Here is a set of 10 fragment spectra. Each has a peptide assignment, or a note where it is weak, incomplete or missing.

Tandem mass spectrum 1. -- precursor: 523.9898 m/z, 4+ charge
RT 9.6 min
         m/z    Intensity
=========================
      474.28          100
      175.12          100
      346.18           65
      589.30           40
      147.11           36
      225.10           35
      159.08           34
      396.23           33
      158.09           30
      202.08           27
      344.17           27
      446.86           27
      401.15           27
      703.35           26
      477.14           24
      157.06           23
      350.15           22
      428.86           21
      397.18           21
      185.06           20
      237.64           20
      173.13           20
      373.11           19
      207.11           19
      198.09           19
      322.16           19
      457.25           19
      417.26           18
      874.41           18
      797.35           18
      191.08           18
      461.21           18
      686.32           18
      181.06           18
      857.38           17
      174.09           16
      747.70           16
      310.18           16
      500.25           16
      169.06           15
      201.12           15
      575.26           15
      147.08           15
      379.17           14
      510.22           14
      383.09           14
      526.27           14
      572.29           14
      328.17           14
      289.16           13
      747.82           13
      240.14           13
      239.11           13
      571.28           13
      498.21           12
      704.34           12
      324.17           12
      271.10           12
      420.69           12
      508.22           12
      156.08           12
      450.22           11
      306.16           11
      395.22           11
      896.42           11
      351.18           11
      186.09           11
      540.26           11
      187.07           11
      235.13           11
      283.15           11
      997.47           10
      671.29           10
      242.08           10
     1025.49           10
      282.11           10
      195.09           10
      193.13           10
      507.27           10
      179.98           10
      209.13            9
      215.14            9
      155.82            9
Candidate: ASNSSVHSFSSQGNNN[Deamidated]GGGRK
Confidence: 90%
Protein: Protein SSD1 (SSD1, P24276) | Residues: 318-338 | Neutral mass: 2091.930 Da
Assigned peaks: 474.28 = y5, 589.30 = y6, 147.11 = y1, 159.08 = b2, 703.35 = y7, 237.64 = y5^2, 457.25 = y5-NH3, 417.26 = y4, 874.41 = y9, 686.32 = y7-NH3, 857.38 = y9-NH3, 572.29 = y6-NH3, 328.17 = internal GGGR, 324.17 = internal SVH, 306.16 = internal SVH-H2O, 209.13 = y4^2

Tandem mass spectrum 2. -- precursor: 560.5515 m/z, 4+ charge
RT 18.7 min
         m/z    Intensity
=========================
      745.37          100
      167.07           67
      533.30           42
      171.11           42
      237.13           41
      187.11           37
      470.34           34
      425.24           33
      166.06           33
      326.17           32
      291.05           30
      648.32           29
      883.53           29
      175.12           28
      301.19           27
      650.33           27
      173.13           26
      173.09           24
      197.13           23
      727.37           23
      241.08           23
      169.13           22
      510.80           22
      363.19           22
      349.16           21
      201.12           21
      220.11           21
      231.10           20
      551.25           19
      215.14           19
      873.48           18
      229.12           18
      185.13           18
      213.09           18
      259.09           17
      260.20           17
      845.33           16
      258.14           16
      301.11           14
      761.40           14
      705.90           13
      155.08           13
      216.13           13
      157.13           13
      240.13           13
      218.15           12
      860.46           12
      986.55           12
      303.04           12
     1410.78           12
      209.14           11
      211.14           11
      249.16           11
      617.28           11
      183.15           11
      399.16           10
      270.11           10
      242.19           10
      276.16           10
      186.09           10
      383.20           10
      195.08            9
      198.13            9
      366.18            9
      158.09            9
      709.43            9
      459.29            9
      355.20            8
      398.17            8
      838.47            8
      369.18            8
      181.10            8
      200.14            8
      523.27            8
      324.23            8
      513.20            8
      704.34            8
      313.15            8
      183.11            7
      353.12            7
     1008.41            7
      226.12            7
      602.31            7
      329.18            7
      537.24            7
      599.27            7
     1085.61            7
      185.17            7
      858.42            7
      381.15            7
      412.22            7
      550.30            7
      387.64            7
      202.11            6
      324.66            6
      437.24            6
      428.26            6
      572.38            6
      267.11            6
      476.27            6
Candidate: AVEEANSKPVEVIKPN[Deamidated]GLSEK
Confidence: 99%
Protein: Endoplasmic reticulum transmembrane helix translocase (SPF1, P39986) | Residues: 909-929 | Neutral mass: 2238.177 Da
Assigned peaks: 745.37 = y7, 533.30 = y5, 171.11 = b2, 425.24 = internal PVEV, 326.17 = internal PVE, 648.32 = y6, 173.09 = y3-H2O^2, 727.37 = y7-H2O, 363.19 = y3, 873.48 = y8, 258.14 = y2-H2O, 705.90 = y13^2, 986.55 = y9, 1410.78 = y13, 270.11 = internal PN[Deamidated]G, 276.16 = y2, 383.20 = internal PN[Deamidated]GL, 599.27 = internal PN[Deamidated]GLSE, 1085.61 = y10, 324.66 = y6^2, 437.24 = y8^2, 476.27 = y4

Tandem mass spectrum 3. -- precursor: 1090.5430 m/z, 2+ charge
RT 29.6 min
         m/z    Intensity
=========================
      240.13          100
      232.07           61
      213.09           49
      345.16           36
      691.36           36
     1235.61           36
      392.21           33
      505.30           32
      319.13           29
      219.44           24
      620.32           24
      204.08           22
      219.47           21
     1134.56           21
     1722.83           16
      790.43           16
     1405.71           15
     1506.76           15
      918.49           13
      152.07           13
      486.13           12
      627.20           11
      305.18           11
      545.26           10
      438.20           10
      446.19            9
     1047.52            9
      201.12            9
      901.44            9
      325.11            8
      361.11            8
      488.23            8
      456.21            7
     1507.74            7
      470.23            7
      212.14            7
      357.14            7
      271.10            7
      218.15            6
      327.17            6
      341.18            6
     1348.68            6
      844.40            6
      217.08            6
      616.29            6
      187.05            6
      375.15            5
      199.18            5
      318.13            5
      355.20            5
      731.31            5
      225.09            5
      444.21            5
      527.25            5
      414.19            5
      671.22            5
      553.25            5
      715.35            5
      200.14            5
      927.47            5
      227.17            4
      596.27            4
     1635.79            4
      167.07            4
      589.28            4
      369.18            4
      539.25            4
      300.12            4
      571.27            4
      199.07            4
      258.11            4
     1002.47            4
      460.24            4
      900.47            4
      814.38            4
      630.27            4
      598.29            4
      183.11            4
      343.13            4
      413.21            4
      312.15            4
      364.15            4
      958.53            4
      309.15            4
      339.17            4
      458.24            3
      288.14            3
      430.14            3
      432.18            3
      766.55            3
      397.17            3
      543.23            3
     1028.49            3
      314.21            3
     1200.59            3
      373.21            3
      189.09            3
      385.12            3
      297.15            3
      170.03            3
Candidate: GC[Propionamide]IISETGITSEQVADISSAK
Confidence: 75%
Neutral mass: 2179.071 Da
Assigned peaks: 232.07 = b2, 345.16 = b3, 691.36 = y7, 1235.61 = y12, 392.21 = y4, 505.30 = y5, 620.32 = y6, 204.08 = a2, 1134.56 = y11, 1722.83 = y17, 790.43 = y8, 1405.71 = y14, 1506.76 = y15, 918.49 = y9, 305.18 = y3, 446.19 = internal TSEQ, 1047.52 = y10, 201.12 = y2-NH3, 218.15 = y2, 1348.68 = y13, 217.08 = internal SE, 375.15 = internal SETG, 199.18 = internal II-CO, 318.13 = internal SET, 444.21 = internal SEQV, 200.14 = y2-H2O, 227.17 = internal II, 1635.79 = y16, 300.12 = internal SET-H2O, 199.07 = internal SE-H2O, 258.11 = internal EQ, 900.47 = y9-H2O, 814.38 = b8-H2O, 458.24 = b4, 288.14 = internal C[Propionamide]I, 314.21 = internal IIS, 373.21 = internal TGIT, 189.09 = internal TS

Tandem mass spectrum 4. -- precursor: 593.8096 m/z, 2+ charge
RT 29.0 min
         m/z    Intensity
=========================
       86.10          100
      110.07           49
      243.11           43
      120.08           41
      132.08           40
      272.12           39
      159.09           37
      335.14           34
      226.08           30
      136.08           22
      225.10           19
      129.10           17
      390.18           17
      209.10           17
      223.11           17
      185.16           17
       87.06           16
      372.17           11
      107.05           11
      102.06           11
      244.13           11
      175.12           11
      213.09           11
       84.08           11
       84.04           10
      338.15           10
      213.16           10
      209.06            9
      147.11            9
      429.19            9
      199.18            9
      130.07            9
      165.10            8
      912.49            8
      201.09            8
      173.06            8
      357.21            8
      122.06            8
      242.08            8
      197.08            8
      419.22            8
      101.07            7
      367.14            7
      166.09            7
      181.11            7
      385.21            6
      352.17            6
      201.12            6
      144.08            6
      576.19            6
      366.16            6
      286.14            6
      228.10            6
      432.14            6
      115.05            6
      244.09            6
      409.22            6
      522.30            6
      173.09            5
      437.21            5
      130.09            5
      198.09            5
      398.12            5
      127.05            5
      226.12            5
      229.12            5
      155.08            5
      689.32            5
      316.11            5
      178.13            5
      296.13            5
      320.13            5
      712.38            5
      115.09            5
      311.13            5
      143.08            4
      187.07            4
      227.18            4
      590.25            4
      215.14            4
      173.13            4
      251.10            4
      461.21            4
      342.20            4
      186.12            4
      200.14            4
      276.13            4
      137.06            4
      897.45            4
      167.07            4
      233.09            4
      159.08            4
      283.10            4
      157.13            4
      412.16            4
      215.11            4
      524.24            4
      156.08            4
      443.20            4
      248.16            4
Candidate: GDVILVEAHSF
Confidence: 90%
Protein: Aromatic/aminoadipate aminotransferase 1 (ARO8, P53090) | Residues: 156-166 | Neutral mass: 1185.605 Da | Cleavage: one end was not made by the enzyme
Assigned peaks: 86.10 = L/I immonium, 110.07 = H immonium, 120.08 = F immonium, 272.12 = b3, 390.18 = y3, 372.17 = y3-H2O, 102.06 = E immonium, 244.13 = a3, 84.04 = E-H2O immonium, 338.15 = internal EAH, 173.06 = b2, 357.21 = a4, 166.09 = y1, 385.21 = b4, 437.21 = internal VEAH, 689.32 = y6, 296.13 = internal AHS, 590.25 = y5, 461.21 = y4, 342.20 = internal LVE, 443.20 = y4-H2O

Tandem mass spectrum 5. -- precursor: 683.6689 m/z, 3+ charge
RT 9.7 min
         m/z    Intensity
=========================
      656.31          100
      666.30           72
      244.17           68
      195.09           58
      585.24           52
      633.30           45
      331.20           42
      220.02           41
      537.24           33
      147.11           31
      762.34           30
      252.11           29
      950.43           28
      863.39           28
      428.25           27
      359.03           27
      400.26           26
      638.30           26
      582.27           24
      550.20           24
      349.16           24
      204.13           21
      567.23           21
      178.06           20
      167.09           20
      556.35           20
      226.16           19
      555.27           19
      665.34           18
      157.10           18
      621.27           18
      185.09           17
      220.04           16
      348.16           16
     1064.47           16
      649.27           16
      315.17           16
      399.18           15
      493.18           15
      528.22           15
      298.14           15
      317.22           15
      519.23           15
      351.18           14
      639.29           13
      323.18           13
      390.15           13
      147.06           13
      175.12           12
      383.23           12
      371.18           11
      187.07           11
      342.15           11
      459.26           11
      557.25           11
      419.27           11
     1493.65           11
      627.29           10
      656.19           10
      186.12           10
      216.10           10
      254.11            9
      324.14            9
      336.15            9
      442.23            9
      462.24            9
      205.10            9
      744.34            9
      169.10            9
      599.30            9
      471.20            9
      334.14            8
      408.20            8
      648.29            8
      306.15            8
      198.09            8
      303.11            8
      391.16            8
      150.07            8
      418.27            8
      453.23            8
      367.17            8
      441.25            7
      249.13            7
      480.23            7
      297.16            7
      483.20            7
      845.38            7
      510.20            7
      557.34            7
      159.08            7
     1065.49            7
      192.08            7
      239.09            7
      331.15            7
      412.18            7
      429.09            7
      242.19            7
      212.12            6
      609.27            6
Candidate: KGEIKPSSGTNSTEC[Propionamide]QSPK
Confidence: 90%
Protein: 5'-3' exoribonuclease 1 (XRN1, P22147) | Residues: 1494-1512 | Neutral mass: 2047.985 Da
Assigned peaks: 244.17 = y2, 633.30 = y5, 331.20 = y3, 147.11 = y1, 762.34 = y6, 950.43 = y8, 863.39 = y7, 428.25 = b4, 400.26 = a4, 556.35 = b5, 226.16 = y2-H2O, 157.10 = y3-H2O^2, 1064.47 = y9, 315.17 = b3, 298.14 = b3-NH3, 390.15 = internal C[Propionamide]QS, 459.26 = y4, 1493.65 = y14, 186.12 = b2, 442.23 = y4-NH3, 744.34 = y6-H2O, 169.10 = b2-NH3, 441.25 = y4-H2O, 297.16 = b3-H2O, 845.38 = y7-H2O

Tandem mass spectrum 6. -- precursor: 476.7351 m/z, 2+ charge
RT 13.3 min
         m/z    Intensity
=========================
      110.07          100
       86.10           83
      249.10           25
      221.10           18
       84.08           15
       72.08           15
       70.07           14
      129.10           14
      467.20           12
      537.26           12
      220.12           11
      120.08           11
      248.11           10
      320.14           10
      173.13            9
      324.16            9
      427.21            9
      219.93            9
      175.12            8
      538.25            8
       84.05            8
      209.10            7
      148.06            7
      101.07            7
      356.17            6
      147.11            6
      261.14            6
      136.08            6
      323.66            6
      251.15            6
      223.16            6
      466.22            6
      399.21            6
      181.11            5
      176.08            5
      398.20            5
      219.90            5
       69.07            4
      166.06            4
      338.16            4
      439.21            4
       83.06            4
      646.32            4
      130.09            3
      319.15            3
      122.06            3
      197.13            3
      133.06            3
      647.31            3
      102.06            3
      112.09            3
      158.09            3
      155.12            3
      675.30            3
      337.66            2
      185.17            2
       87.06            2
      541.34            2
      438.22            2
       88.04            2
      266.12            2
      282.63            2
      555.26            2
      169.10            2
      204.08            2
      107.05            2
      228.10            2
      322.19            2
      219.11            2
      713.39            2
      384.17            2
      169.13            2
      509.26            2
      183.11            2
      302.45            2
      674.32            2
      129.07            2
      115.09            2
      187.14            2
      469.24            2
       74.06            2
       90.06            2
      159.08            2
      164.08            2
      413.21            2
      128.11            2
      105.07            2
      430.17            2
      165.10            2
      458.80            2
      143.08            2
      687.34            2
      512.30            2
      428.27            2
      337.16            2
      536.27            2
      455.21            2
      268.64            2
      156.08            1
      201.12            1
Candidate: QHAFAHIE
Confidence: 98%
Neutral mass: 951.456 Da | Cleavage: one end was not made by the enzyme
Assigned peaks: 110.07 = H immonium, 86.10 = L/I immonium, 249.10 = b2-NH3, 467.20 = b4-NH3, 537.26 = b5-H2O, 120.08 = F immonium, 248.11 = b2-H2O, 320.14 = b3-NH3, 427.21 = internal HAFA, 538.25 = b5-NH3, 84.05 = E-H2O immonium, 209.10 = internal HA, 148.06 = y1, 101.07 = a1, 356.17 = internal HAF, 261.14 = y2, 251.15 = internal HI, 223.16 = internal HI-CO, 466.22 = b4-H2O, 181.11 = internal HA-CO, 398.20 = y3, 338.16 = b6-NH3^2, 319.15 = b3-H2O, 102.06 = E immonium, 675.30 = b6-NH3, 337.66 = b6-H2O^2, 266.12 = b2, 555.26 = b5, 322.19 = internal AHI, 219.11 = internal AF, 674.32 = b6-H2O, 469.24 = y4, 687.34 = y6, 337.16 = b3

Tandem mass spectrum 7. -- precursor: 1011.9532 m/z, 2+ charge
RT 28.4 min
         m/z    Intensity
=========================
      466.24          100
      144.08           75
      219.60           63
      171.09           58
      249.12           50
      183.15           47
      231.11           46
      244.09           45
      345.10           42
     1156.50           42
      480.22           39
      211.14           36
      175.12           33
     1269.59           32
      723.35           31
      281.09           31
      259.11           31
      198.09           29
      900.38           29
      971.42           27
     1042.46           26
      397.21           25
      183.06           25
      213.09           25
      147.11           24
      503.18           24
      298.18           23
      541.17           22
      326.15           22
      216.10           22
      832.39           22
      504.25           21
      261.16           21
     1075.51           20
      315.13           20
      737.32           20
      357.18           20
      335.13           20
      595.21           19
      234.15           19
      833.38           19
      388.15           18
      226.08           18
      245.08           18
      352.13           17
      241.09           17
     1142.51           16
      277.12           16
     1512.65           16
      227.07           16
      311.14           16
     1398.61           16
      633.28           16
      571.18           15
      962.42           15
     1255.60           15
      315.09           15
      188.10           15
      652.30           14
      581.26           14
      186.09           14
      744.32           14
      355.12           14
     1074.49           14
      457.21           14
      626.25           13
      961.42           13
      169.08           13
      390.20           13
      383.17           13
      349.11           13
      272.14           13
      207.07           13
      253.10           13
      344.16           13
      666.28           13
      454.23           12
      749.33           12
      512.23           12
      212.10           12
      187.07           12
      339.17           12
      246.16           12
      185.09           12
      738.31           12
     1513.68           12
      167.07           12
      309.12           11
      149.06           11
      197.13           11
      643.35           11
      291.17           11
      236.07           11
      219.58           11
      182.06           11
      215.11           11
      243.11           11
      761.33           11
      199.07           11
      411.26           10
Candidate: EFEDADQLLEAQENENK selected as M+1
Confidence: 90%
Protein: ATP-dependent RNA helicase DBP10 (DBP10, Q12389) | Residues: 759-775 | Neutral mass: 2021.892 Da (M+1 peak)
Assigned peaks: 249.12 = a2, 259.11 = b2-H2O, 147.11 = y1, 503.18 = b4-H2O, 832.39 = y7, 504.25 = y4, 261.16 = y2, 388.15 = b3-H2O, 277.12 = b2, 633.28 = y5, 962.42 = y8 13C, 744.32 = y6-NH3, 1074.49 = y9, 961.42 = y8, 390.20 = y3, 761.33 = y6

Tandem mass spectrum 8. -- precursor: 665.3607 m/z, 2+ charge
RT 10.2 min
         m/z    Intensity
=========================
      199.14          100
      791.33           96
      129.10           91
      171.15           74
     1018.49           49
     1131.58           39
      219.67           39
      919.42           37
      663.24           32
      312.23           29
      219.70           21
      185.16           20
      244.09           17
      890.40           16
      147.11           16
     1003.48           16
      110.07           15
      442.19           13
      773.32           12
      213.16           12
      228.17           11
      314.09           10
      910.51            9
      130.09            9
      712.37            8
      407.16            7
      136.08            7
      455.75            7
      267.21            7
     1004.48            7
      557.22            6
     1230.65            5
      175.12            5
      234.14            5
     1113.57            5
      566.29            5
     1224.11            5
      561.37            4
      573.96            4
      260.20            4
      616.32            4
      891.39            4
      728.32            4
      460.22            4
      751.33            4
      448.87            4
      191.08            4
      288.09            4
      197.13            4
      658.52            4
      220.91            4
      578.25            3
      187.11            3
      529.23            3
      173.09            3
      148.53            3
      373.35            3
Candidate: VVIVKPHDEGSK + a sodium ion in place of a proton (+21.982 Da) (site open)
Confidence: 90%
Neutral mass: 1328.707 Da
Assigned peaks: 199.14 = b2, 791.33 = y7, 129.10 = y1-H2O, 171.15 = a2, 1018.49 = y9, 1131.58 = y10, 919.42 = y8, 312.23 = b3, 185.16 = internal VI-CO, 147.11 = y1, 110.07 = H immonium, 442.19 = y4, 773.32 = y7-H2O, 213.16 = internal VI, 228.17 = internal VK, 130.09 = y1-NH3, 557.22 = y5, 1230.65 = y11, 234.14 = y2, 1113.57 = y10-H2O, 566.29 = y10^2, 460.22 = y8^2

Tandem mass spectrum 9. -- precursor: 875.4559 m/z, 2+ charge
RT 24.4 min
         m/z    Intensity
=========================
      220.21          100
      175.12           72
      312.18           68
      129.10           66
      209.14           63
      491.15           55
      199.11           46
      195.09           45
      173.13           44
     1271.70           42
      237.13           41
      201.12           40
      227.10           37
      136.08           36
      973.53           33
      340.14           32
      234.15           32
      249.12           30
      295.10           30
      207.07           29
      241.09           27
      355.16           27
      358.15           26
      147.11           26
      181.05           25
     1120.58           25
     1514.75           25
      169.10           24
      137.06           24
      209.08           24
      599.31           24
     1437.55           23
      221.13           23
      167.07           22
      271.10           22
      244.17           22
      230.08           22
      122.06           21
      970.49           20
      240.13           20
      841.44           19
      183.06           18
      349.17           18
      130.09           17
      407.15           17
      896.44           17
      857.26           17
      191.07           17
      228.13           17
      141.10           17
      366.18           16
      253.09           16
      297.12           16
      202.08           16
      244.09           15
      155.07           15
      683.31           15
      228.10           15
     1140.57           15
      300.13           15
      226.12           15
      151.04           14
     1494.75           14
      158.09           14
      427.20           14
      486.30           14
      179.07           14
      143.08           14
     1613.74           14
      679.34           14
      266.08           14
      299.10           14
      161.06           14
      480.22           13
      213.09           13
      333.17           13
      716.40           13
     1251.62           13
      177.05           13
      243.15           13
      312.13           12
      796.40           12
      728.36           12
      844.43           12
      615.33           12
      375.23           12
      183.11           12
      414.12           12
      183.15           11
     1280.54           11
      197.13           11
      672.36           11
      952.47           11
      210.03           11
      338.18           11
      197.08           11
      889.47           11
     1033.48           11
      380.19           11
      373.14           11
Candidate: AAIPEQGIELEHIDSK
Confidence: 90%
Protein: Fatty acid synthase subunit alpha (FAS2, P19097) | Residues: 772-787 | Neutral mass: 1748.897 Da | Cleavage: one end was not made by the enzyme
Assigned peaks: 129.10 = y1-H2O, 234.15 = y2, 147.11 = y1, 599.31 = y5, 970.49 = y8, 841.44 = y7, 349.17 = y3, 130.09 = y1-NH3, 1494.75 = y13, 143.08 = b2, 1251.62 = y11-NH3, 728.36 = y6, 952.47 = y8-H2O

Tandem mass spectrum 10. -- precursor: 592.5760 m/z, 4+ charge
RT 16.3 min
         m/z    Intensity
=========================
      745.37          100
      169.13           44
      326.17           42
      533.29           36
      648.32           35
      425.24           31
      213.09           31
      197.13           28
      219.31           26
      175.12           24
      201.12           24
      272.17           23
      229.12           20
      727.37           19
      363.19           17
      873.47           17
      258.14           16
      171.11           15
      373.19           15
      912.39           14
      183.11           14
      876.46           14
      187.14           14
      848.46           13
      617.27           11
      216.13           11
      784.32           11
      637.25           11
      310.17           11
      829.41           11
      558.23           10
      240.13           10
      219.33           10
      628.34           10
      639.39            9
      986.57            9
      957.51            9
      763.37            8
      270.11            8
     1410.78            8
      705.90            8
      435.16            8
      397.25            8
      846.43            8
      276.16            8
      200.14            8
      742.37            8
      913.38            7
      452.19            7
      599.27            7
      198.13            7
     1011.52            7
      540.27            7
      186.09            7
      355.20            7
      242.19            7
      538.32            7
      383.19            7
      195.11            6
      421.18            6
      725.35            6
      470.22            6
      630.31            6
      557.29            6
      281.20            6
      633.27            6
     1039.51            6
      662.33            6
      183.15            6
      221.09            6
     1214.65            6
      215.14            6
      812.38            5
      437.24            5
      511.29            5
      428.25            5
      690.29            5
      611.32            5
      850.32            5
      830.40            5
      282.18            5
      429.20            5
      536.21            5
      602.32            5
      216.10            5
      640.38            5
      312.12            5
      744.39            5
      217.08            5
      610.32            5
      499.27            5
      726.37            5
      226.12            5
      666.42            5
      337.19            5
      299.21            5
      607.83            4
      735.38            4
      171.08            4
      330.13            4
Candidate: KAVEEANSKPVEVIKPN[Deamidated]GLSEK
Confidence: 99%
Protein: Endoplasmic reticulum transmembrane helix translocase (SPF1, P39986) | Residues: 908-929 | Neutral mass: 2366.275 Da
Assigned peaks: 745.37 = y7, 326.17 = internal PVE, 533.29 = y5, 648.32 = y6, 425.24 = internal PVEV, 727.37 = y7-H2O, 363.19 = y3, 873.47 = y8, 258.14 = y2-H2O, 373.19 = y7^2, 183.11 = b2-NH3, 829.41 = b8, 628.34 = b6, 986.57 = y9, 957.51 = b9, 270.11 = internal PN[Deamidated]G, 1410.78 = y13, 705.90 = y13^2, 276.16 = y2, 200.14 = b2, 742.37 = b7, 599.27 = internal PN[Deamidated]GLSE, 540.27 = b5-NH3, 538.32 = internal PVEVI, 383.19 = internal PN[Deamidated]GL, 725.35 = b7-NH3, 470.22 = internal PN[Deamidated]GLS, 630.31 = y6-H2O, 557.29 = b5, 281.20 = b3-H2O, 1214.65 = y11, 812.38 = b8-NH3, 437.24 = y8^2, 428.25 = b4, 282.18 = b3-NH3, 429.20 = internal AVEE, 312.12 = internal EEA-H2O, 610.32 = b6-H2O, 666.42 = internal PVEVIK, 299.21 = b3, 607.83 = y11^2, 330.13 = internal EEA

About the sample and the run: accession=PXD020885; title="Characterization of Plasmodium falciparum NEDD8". The biological source of the sample is Saccharomyces cerevisiae. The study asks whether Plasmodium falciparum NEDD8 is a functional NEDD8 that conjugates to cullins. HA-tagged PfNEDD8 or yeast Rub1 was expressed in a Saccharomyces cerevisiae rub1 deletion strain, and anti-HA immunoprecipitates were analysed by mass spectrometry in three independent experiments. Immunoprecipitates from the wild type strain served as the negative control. Sample details: strain: BY4741; material: anti-HA immunoprecipitate of cell lysate; genotype: rub1 deletion expressing HA-tagged P. falciparum NEDD8; treatment: anti-HA immunoprecipitation; medium: YPD; extract: in-gel tryptic digest. Proteolysis was carried out with trypsin. The instrument in this experiment was Q Exactive HF; ions were fragmented by HCD.